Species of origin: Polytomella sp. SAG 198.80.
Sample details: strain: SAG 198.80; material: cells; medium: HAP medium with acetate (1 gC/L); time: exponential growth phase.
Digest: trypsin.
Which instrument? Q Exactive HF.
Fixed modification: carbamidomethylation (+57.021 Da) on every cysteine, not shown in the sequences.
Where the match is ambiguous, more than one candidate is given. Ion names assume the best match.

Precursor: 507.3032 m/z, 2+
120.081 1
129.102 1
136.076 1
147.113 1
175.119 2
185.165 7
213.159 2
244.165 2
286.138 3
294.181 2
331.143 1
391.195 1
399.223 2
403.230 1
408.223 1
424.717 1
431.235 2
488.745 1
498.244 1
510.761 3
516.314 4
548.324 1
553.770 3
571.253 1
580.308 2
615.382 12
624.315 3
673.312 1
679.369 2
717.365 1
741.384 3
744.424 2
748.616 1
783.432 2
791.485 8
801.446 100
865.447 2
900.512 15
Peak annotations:
  175.119 y1
  185.165 a2
  213.159 b2
  286.138 int(VGE)
  399.223 b4
  403.230 y3
  516.314 y4
  615.382 y5
  744.424 y6
  783.432 y7-18
  801.446 y7
  900.512 y8
Possible identities:
* LVGEVLVER: 99%
Modifications: none
Elemental formula: C45H80N12O14
Calculated mass: 1012.5917 Da
Intensity explained: 76%
Bond coverage: 7 of 8
Source protein: Prefoldin subunit 2 (PPAR00522_LOCUS16752, A0A7S0VD46)
Precursor neutral mass: 1012.592 Da
Order not fixed by the main ion series: V7-E8